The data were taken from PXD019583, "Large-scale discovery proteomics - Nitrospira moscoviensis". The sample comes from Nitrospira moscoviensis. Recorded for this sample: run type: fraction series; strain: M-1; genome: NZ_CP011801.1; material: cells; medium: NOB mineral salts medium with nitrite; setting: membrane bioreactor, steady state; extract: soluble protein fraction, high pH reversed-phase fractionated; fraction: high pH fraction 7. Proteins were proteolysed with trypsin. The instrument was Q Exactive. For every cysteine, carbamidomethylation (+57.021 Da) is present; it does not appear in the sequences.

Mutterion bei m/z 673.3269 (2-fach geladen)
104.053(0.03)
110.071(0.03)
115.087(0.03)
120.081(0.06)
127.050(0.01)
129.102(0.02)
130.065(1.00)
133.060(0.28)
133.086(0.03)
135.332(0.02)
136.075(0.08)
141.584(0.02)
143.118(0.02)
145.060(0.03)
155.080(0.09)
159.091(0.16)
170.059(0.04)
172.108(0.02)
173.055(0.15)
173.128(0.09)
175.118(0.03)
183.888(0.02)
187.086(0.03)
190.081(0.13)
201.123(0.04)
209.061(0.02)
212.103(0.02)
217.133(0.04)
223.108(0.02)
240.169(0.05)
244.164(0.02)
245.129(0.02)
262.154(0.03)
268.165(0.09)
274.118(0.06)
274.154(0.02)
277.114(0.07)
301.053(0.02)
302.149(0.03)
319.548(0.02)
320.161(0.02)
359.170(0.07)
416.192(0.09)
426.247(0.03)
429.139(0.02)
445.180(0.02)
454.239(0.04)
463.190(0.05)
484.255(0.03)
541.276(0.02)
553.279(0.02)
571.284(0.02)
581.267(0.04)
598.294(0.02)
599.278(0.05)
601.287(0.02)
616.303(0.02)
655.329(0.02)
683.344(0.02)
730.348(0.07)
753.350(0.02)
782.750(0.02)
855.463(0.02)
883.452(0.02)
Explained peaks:
133.060,y1 +N
190.081,y2 +G
277.114,y3 +S
463.190,y4 +W
730.348,y7 +PGI
201.123,b2 +SL
616.303,b6
883.452,b9 +PGI
173.055,y2-NH3
445.180,y4-H2O
484.255,b5-H2O
598.294,b6-H2O
599.278,b6-NH3
753.350,b8-NH3
173.128,a2
855.463,a9
268.165,int LGP
302.149,int GPF
359.170,int PFN
416.192,int GPFN
454.239,int PGIW
541.276,int PGIWS
120.081,immonium F
159.091,immonium W
Top candidate: SLGPFNPGIWSGN
ID confidence: 0.99
Next best: none in contention
PTMs: none
Elemental formula: C62H88N16O18
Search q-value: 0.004
Source protein: Putative Nitrite oxidoreductase, membrane subunit (NITMOv2_3624, A0A0K2GGE5)
Protein positions: 199-211
Taxon: Nitrospira moscoviensis
Peptide ends: one end was not made by the enzyme